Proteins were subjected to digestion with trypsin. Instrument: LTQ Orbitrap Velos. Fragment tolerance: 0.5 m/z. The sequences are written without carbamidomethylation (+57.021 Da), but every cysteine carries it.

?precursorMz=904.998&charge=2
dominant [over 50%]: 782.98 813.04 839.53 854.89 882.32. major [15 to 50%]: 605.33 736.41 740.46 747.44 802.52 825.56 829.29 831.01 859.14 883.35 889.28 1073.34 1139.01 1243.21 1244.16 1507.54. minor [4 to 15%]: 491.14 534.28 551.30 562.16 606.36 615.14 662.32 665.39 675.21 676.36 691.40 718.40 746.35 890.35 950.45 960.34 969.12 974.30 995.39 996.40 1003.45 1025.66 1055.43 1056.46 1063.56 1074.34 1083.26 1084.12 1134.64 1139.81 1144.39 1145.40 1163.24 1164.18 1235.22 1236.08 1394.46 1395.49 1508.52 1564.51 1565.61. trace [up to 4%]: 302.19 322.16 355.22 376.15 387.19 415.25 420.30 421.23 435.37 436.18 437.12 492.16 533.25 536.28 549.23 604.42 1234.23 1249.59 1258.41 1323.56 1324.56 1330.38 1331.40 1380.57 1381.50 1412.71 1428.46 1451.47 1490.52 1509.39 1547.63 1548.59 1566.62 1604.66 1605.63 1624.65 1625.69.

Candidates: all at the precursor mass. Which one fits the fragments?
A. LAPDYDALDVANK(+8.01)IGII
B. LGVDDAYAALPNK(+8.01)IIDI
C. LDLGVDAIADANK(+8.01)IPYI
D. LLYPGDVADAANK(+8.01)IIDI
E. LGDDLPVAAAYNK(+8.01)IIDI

A fits best. Match counts for b and y ions: 24 for A, 1 for B, 1 for C, 4 for D and 1 for E.

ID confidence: confident
Labelled peaks:
302.19  y3+
415.25  y4+
533.25  y5-H2O+
534.28  y5-NH3+
551.30  y5+
665.39  y6+
675.21  b6+
718.40  y7-H2O+ or a7+
736.41  y7+
746.35  b7+
782.98  b15++
813.04  y15++
839.53  b16++ or y16-H2O++
859.14  b8+
950.45  y9+
974.30  b9+
1055.43  b10-H2O+
1056.46  b10-H2O+ iso1
1063.56  y10+
1073.34  b10+
1074.34  b10+ iso1
1134.64  y11+
1144.39  b11+
1145.40  b11+ iso1
1249.59  y12+
1258.41  b12+
1394.46  b13+
1395.49  b13+ iso1
1507.54  b14+
1508.52  b14+ iso1
1547.63  b15-NH3+
1548.59  b15-NH3+ iso1
1564.51  b15+
1565.61  b15+ iso1